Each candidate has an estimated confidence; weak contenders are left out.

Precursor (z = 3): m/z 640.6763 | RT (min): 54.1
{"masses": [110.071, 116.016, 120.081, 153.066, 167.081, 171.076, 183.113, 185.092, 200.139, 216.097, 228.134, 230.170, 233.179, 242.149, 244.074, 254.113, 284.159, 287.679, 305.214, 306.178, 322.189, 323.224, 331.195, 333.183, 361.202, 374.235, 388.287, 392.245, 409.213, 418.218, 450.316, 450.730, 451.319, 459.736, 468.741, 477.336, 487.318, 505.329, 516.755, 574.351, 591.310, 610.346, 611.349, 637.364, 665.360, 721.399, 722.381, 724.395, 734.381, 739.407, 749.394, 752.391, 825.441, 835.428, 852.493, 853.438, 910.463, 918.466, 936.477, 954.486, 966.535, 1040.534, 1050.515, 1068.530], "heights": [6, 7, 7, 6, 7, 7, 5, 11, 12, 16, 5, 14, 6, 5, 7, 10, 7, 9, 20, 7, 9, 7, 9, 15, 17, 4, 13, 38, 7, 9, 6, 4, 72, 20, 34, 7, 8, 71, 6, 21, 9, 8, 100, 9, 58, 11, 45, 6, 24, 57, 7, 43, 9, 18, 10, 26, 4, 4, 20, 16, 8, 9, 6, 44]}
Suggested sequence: (tmtpro)-SIC(cam)STTNIQC(cam)K(tmtpro) - secure, 99%
Theoretical neutral mass: 1919.0102 Da; Matched intensity: 71%; Bond coverage: 10 of 10; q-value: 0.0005; Protein: Ribonuclease 4 (RNASE4, P34096); Residues: 83-93; Order not fixed by the main ion series: none
Fragment assignments: y2+ = 611.349; y1+ = 451.319; b2+ = 505.329; b3+ = 665.360; y3+ = 739.407; y3-NH3+ = 722.381; b7+ = 1068.530; b4+ = 752.391; b1+ = 392.245; b5+ = 853.438; b4-H2O+ = 734.381; b6-H2O+ = 936.477; cleaved tag = 305.214; b5-H2O+ = 835.428; b6+ = 954.486; int. TN = 216.097; int. NI-CO = 200.139; y3-H2O+ = 721.399; y4+ = 852.493; a3+ = 637.364; a7+ = 1040.534; a5+ = 825.441; y5+ = 966.535; b2-H2O+ = 487.318; a2+ = 477.336; y2++ = 306.178; b7-H2O+ = 1050.515; a4+ = 724.395; int. NI = 228.134; int. IQ = 242.149

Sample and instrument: This one is from Homo sapiens. The sample was digested using trypsin. Fragment spectra were generated by HCD and measured on Orbitrap Exploris 480.